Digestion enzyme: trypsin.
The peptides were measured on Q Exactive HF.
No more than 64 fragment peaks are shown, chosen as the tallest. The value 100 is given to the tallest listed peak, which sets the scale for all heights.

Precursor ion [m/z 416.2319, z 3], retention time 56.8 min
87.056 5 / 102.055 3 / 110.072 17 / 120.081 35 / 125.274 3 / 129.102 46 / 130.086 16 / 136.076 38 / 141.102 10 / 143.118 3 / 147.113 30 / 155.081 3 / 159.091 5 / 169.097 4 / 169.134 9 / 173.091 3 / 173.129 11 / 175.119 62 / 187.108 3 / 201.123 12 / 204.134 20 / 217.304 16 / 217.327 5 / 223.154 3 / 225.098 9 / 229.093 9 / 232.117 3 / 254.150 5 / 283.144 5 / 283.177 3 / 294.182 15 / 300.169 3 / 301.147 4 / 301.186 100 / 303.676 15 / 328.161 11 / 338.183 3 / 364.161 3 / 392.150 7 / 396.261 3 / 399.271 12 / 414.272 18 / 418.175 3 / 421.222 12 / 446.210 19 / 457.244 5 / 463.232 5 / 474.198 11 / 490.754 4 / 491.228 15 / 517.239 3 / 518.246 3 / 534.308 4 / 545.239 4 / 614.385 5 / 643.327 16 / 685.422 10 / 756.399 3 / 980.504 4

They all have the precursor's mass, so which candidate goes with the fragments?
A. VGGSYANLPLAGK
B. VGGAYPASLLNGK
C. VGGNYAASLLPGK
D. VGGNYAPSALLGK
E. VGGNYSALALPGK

The answer is VGGNYAASLLPGK, option C. Count the b and y ions that match: 3 for A, 2 for B, 8 for C, 5 for D and 6 for E.

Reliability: confident, 99%
Marked peaks:
ion	m/z
y3	301.186
a2	129.102
imm(Y)	136.076
y1	147.113
y2	204.134
y4	414.272
y1-NH3	130.086
b5	491.228
internal SL	201.123
b4	328.161
b5-NH3	474.198
internal SL-CO	173.129
y7	685.422
internal GGN	229.093
imm(N)	87.056
y6	614.385
a5	463.232
b6-NH3	545.239
y2-NH3	187.108
internal PG	155.081
y3-H2O	283.177
y4-H2O	396.261